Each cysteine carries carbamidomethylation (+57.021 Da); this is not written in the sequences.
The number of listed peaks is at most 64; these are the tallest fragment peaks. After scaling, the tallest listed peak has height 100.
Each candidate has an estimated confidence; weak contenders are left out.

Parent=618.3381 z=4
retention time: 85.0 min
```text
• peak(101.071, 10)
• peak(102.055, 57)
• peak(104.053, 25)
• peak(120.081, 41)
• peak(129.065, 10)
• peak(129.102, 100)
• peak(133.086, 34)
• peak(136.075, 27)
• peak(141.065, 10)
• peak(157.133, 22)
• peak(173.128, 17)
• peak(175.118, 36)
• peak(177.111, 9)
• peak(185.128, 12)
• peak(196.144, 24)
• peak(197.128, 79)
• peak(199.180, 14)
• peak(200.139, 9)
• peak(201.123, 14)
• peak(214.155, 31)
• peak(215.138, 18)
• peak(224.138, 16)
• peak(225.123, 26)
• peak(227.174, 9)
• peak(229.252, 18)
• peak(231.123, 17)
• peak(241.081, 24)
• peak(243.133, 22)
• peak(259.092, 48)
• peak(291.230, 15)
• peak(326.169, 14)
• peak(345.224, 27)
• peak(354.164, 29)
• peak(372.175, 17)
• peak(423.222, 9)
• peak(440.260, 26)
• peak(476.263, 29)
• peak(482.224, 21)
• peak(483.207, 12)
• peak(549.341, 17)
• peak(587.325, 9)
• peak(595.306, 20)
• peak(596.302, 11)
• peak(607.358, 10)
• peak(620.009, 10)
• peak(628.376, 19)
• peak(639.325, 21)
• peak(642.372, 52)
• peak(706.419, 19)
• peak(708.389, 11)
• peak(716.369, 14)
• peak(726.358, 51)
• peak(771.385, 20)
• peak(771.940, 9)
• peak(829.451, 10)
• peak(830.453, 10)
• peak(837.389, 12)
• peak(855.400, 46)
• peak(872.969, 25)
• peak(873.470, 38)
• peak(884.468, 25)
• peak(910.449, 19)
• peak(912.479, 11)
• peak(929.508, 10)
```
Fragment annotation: y(1) (175.118) | y(6) (628.376) | y(10)++ (549.341) | y(12)++ (642.372) | y(13)++ (706.419) | y(14)++ (771.940) | y(15)++ (829.451) | y(16)++ (872.969) | y(17)++ (929.508) | y(17)+++ (620.009) | b(2)-H2O (224.138) | b(2)-NH3 (225.123) | b(3)-NH3 (354.164) | b(4)-H2O (482.224) | b(4)-NH3 (483.207) | b(5)-H2O (595.306) | b(6)-H2O (708.389) | b(8)-H2O (910.449) | a(1) (101.071) | a(2) (214.155) | int. LEE (372.175) | E immonium (102.055) | M immonium (104.053) | y(16)++ isotope (873.470)
Rank 1: QLEELLSDMKADVTRLPATIAR
P(correct): 90%
PTMs: none | Molecular formula: C106H184N30O35S | Precursor error: -1.1 ppm | Cleavages seen: 9 of 21 | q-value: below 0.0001 | From protein: Chromodomain-helicase-DNA-binding protein 4 (CHD4, Q14839) | Protein positions: 1856-1877
Likely co-fragmented peptide: AIEKVDDLLESYMGIR (3+), giving b(2) (185.128) | y(3) (345.224) | y(4) (476.263) | y(5) (639.325) | y(6) (726.358) | b(7) (771.385) | y(7) (855.400) | b(8) (884.468)

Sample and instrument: organism=Homo sapiens. Conditions of this sample: strain: HEK293T; material: cells, streptavidin pull-down of biotinylated proteins; treatment: biotin; dose: 500 µM biotin; time: 3 h biotin labelling; medium: DMEM with 10% fetal bovine serum. Cleaved with trypsin. Fragmentation by HCD; spectra measured on LTQ Orbitrap Velos.